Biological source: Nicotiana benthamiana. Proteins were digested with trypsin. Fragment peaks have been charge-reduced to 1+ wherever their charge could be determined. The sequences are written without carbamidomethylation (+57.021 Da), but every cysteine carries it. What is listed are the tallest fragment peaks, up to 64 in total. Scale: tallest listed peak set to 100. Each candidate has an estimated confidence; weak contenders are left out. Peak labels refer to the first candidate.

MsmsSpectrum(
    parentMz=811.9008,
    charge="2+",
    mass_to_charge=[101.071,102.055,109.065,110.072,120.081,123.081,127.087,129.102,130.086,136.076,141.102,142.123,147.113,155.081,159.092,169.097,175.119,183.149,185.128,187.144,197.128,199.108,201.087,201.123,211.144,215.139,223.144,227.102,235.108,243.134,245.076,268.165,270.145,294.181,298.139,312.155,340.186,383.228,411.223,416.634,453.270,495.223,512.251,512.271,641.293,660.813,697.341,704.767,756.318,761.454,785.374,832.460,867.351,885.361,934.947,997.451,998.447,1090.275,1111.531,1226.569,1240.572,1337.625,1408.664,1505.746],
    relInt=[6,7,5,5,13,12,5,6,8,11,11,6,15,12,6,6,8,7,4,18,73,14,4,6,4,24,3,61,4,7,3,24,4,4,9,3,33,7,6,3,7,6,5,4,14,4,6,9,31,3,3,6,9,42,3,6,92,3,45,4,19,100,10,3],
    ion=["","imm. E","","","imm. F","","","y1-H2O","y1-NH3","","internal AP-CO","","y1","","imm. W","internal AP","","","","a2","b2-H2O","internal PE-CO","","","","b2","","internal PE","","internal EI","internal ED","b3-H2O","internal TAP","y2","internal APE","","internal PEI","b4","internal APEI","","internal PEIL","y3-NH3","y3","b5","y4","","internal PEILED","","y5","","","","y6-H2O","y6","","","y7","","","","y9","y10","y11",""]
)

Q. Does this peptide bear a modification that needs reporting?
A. Yes. The peptide carries the following: dioxidation on W11.

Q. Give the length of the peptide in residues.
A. It has 13 residues.

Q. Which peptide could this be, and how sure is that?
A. ITAPEILEDEW[Dioxidation]FK - 90%